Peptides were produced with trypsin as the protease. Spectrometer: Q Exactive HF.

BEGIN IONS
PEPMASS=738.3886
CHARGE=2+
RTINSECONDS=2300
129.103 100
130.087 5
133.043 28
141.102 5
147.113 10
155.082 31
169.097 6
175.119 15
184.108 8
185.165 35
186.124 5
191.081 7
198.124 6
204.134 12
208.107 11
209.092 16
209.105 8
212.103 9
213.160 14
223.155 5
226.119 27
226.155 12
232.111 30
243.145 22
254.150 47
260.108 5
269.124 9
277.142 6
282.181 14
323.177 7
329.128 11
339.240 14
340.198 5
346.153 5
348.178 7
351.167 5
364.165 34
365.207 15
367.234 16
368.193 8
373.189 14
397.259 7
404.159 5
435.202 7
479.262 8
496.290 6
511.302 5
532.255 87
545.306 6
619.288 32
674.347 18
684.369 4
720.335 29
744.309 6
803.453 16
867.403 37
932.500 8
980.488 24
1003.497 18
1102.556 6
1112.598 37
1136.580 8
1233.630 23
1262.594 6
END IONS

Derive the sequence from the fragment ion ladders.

The precursor at m/z 738.3886 with charge 2+ has a neutral mass of 1474.763 Da.

y ladder (C-terminus first), start = water + proton (19.018):
y1 147.113: +128.095 = K
y2 204.134: +57.021 = G
y3 364.165: +160.031 = C(+57.02)
y4 435.202: +71.037 = A
y5 532.255: +97.053 = P
y6 619.288: +87.033 = S
y7 720.335: +101.047 = T
y8 867.403: +147.068 = F
y9 980.488: +113.085 = L/I
y? 1136.580: +156.092 = a gap (could be R, or G + V, in either order)
y? 1233.630: +97.050 = P
Delta mass, final y ion to intact peptide (MH+): 242.14 = a gap (could be E + L/I, or K + N, in either order)

b series (read from the N-terminus; start 1.007, a proton):
b2 243.145: +242.138 = a gap (could be E + L/I, or K + N, in either order)
b3 340.198: +97.053 = P
b? 496.290: +156.092 = a gap (could be R, or G + V, in either order)

Putting the steps together: [242.138 Da]P[156.092 Da]LFTSPAC[Carbamidomethyl]GK. This is not a full sequence. L stands for leucine or isoleucine, which have the same mass.

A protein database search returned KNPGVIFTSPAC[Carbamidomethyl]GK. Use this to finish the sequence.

KN accounts for the 242.138 gap (calc. 242.138).
GV accounts for the 156.092 gap (calc. 156.090).
The peptide's calculated mass is 1474.760 Da.

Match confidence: 99%
Assigned peaks: 147.113: y1, 204.134: y2, 364.165: y3, 435.202: y4, 532.255: y5, 619.288: y6, 720.335: y7, 867.403: y8, 980.488: y9, 1136.580: y11, 1233.630: y12, 243.145: b2, 340.198: b3, 496.290: b5, 129.103: y1-H2O, 130.087: y1-NH3, 186.124: y2-H2O, 346.153: y3-H2O, 226.119: b2-NH3, 479.262: b5-NH3, 141.102: internal-PA-CO, 155.082: internal-PG, 169.097: internal-PA, 184.108: internal-NP-CO, 185.165: internal-VI-CO, 212.103: internal-NP, 213.160: internal-VI, 254.150: internal-PGV, 269.124: internal-NPG, 329.128: internal-PAC[Carbamidomethyl], 367.234: internal-PGVI, 368.193: internal-NPGV, 133.043: Imm-C(cam)
Probable co-eluting peptide: AHRPIIDELQER (2+, m/z 738.90): 175.119: y1, 209.105: b2, 365.207: b3, 545.306: y4, 674.347: y5, 803.453: b7, 932.500: b8, 1112.598: y9